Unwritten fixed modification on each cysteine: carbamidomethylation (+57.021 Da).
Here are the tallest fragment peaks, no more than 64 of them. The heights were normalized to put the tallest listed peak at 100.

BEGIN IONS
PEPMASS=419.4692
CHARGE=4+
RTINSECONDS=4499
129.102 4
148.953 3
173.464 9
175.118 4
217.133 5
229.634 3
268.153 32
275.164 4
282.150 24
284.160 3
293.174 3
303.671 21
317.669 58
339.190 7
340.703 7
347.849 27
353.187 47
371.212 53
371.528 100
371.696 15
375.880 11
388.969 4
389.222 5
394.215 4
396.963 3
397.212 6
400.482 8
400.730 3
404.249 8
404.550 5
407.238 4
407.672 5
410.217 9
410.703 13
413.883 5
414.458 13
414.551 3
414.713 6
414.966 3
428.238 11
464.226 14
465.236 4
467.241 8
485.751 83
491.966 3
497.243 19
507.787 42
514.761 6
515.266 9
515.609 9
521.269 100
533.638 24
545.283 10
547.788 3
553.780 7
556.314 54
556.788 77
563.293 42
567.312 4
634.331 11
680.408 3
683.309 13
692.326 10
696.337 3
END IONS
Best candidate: AHTPGVAADLSHIETR
ID confidence: very likely, 90%
PTMs: none | Molecular formula: C71H115N23O24 | Error: -0.5 ppm | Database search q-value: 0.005 | From protein: Malate dehydrogenase, mitochondrial (Mdh2, P08249) | Protein's organism: Mus musculus | Precursor neutral mass: 1673.848 Da | Specificity: one end was not made by the enzyme | Stretches of unproven order: A1-G5, S11-T15
Annotated peaks: 175.118 (y1+) | 282.150 (b6++) | 317.669 (b7++) | 347.849 (y9+++) | 353.187 (b8++) | 371.528 (y10+++) | 371.696 (y6++) | 404.550 (y11+++) | 410.703 (b9++) | 414.966 (parent-H2O++++) | 428.238 (y7++) | 464.226 (b5+) | 467.241 (b10++) | 485.751 (y8++) | 521.269 (y9++) | 545.283 (b6-H2O+) | 547.788 (y10-H2O++) | 556.788 (y10++) | 563.293 (b6+) | 634.331 (b7+)

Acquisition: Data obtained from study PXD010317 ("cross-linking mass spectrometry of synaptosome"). Sample: Mus musculus. Conditions of this sample: run type: fraction series; strain: C57BL/6; material: hippocampus; extract: synaptosome fraction; treatment: DSSO cross-linking; fraction: SCX fraction 18. The protein sample was treated with trypsin for digestion. These are CID spectra acquired on LTQ Orbitrap Elite.